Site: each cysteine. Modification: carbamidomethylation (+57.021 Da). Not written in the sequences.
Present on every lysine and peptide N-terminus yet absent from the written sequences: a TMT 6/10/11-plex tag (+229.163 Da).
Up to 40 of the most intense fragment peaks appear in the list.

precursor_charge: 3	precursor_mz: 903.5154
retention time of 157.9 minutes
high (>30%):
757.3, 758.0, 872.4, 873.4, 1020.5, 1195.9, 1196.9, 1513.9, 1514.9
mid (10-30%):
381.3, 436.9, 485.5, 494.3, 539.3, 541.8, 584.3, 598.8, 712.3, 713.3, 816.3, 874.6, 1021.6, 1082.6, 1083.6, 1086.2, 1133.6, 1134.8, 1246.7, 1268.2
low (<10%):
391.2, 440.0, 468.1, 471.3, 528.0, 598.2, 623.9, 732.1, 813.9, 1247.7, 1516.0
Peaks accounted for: 468.1: y4, 539.3: y5, 816.3: y7, 873.4: y8, 1020.5: y9, 1133.6: y10, 1246.7: y11, 623.9: y11++, 1513.9: y14, 757.3: y14++, 813.9: y15++, 471.3: b3, 584.3: b4, 712.3: b5, 872.4: b6, 436.9: b6++, 485.5: b7++, 1082.6: b8, 541.8: b8++, 1195.9: b9, 598.2: b9++, 732.1: b12++, 1268.2: b22++, 713.3: b5 iso1, 874.6: y8 iso1, 1021.6: y9 iso1, 1083.6: b8 iso1, 1134.8: y10 iso1, 1196.9: b9 iso1, 1247.7: y11 iso1
Peptide call: ALGIQCPIIPGILLFGNYAGVHR (confidence 0.99)
Mods: only the fixed ones | Calculated mass: 2707.5199 Da | Precursor mass error: +1.7 ppm | Bond coverage: 15 of 22 | Species: Paratrimastix pyriformis | Measured neutral mass: 2707.524 Da | Order not shown by the fragments: A1-G3, P10-I12, N17-Y18, G20-H22

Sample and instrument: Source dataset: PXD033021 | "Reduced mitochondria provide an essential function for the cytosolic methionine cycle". The sample is from Paratrimastix pyriformis. Sample details: material: cells; tmt channels: differential centrifugation subcellular fractions (LOPIT). The peptides come from proteins digested with trypsin. For these measurements the instrument was Orbitrap Fusion and fragmentation was done by CID. Fragments were measured at unit resolution, so match them within 0.5 m/z.